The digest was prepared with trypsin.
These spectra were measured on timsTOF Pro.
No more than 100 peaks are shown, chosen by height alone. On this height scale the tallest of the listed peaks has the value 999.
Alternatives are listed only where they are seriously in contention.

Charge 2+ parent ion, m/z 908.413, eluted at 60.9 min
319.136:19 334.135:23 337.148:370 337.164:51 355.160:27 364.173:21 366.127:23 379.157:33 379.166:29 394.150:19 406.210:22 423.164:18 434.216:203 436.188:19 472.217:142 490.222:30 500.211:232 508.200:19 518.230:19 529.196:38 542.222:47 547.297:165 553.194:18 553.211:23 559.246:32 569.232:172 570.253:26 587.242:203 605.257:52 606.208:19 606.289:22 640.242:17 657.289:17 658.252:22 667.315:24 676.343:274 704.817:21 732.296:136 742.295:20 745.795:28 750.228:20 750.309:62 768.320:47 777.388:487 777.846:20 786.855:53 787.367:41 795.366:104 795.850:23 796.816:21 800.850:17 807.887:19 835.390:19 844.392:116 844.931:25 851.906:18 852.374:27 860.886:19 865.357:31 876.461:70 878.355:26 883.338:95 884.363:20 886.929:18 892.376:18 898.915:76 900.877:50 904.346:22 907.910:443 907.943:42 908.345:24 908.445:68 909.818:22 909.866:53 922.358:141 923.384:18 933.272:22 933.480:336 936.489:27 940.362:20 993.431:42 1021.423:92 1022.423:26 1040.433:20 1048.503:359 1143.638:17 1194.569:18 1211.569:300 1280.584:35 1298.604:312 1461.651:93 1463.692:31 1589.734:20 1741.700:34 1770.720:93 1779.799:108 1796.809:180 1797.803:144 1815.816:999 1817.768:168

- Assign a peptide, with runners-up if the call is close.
  EPQYSYDGVTELC(+57.02)VR - 0.99

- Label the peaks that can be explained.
  337.148 b(3)-H2O; 355.160 b(3); 366.127 internal SYD; 434.216 y(3); 500.211 b(4)-H2O; 518.230 b(4); 542.222 internal QYSY; 547.297 y(4); 587.242 b(5)-H2O; 605.257 b(5); 606.289 y(10)^2; 676.343 y(5); 750.309 b(6)-H2O; 768.320 b(6); 777.388 y(6); 786.855 y(13)-NH3^2; 795.366 y(13)^2; 835.390 y(14)-NH3^2; 876.461 y(7); 883.338 b(7); 922.358 b(8)-H2O; 933.480 y(8); 940.362 b(8); 1021.423 b(9)-H2O; 1022.423 b(9)-H2O M+1; 1048.503 y(9); 1211.569 y(10); 1280.584 y(11)-H2O; 1298.604 y(11); 1461.651 y(12); 1589.734 y(13); 1815.816 prec

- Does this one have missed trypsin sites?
  Missed sites: 0.

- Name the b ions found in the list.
  b3, b4, b5, b6, b7 and b8.

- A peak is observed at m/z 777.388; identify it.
  m/z 777.388 is due to y(6), that is, the last 6 residues (TELCVR), charge 1+.